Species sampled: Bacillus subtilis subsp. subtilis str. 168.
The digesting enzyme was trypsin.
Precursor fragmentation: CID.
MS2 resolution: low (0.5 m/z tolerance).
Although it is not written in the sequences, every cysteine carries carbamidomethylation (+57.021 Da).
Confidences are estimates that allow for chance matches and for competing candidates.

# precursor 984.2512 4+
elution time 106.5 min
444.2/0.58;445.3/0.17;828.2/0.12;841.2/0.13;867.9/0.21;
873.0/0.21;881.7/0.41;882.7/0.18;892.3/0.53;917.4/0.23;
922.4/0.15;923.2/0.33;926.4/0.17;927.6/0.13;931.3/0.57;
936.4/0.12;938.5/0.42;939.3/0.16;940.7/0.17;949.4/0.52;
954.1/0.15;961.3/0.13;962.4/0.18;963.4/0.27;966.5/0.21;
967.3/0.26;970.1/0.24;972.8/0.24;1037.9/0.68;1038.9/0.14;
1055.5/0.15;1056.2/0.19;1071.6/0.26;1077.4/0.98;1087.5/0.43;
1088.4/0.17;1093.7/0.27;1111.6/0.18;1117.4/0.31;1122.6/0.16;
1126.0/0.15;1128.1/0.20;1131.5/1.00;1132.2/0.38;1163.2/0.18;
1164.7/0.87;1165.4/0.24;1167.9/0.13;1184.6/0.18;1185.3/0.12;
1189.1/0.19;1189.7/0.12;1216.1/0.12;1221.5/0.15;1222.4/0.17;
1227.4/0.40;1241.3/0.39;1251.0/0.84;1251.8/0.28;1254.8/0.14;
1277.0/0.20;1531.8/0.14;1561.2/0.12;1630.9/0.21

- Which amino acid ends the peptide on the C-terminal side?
  The residue is lysine (K).

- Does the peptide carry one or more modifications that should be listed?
  The answer is no.

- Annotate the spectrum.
  1131.5: b32^3
1164.7: b33^3
1251.0: y35^3
1037.9: y18^2
444.2: y4
931.3: b19^2
1087.5: y19^2
881.7: b18^2
1227.4: y34^3
1241.3: y22^2
923.2: y25^3 or b27^3
1277.0: y23^2
1184.6: y21^2
1163.2: b23^2
926.4: b9
445.3: y4+i
1055.5: y9
927.6: b9+i
841.2: y15^2

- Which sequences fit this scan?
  {"ALADNTALRAGLNTANGHVTYEAVARDLGYEYVPAEK": "99%"}

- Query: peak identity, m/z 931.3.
  The peak at m/z 931.3 is the ion b19^2, which here means the first 19 residues (ALADNTALRAGLNTANGHV), charge 2+.